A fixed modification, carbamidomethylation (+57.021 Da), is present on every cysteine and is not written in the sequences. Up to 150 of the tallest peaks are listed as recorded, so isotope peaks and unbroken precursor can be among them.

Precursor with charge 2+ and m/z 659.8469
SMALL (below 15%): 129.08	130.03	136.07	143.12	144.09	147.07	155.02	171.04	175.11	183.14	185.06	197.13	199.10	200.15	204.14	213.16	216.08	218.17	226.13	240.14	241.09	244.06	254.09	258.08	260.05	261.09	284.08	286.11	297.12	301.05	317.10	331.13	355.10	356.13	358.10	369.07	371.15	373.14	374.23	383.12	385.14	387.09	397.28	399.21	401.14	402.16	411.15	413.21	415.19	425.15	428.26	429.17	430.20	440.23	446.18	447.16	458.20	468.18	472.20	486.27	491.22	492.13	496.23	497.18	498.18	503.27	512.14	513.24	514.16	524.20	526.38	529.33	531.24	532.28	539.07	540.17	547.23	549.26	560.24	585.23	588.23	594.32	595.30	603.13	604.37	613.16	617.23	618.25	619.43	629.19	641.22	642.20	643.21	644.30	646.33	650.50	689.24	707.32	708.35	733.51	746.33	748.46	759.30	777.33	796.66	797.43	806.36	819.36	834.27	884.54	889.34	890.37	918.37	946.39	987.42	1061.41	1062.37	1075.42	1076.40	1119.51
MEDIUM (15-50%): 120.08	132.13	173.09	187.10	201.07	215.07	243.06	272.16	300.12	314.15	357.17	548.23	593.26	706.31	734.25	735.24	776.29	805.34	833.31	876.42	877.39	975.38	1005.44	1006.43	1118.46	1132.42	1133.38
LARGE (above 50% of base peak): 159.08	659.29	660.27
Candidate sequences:
#1 SVADLVWGCLAK (0.99)
Mods: only the fixed ones; Molecular formula: C59H95N15O17S; Calculated mass: 1317.6751 Da; Precursor mass error: +3.1 ppm; Backbone bonds with an ion: 9 of 11; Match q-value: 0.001; Source protein: Menin (A0A913XBH8); Taxon: Exaiptasia diaphana; Measured neutral mass: 1317.679 Da
Annotated peaks: 147.07 = y1+; 331.13 = y3+; 491.22 = y4+; 548.23 = y5+; 734.25 = y6+; 833.31 = y7+; 946.39 = y8+; 1061.41 = y9+; 1132.42 = y10+; 187.10 = b2+; 258.08 = b3+; 373.14 = b4+; 585.23 = b6+; 201.07 = y2-NH3+; 314.15 = y3-NH3+; 355.10 = b4-H2O+; 468.18 = b5-H2O+; 458.20 = a5+; 549.26 = y5+ M+1; 735.24 = y6+ M+1; 834.27 = y7+ M+1; 1062.37 = y9+ M+1; 1133.38 = y10+ M+1

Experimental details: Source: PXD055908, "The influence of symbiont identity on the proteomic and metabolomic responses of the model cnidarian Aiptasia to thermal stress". Taxonomy: Exaiptasia diaphana. Protease used: trypsin. Mass spectrometer: Orbitrap Fusion Lumos. Fragmentation method: HCD. Fragment m/z values are accurate only to about 0.5.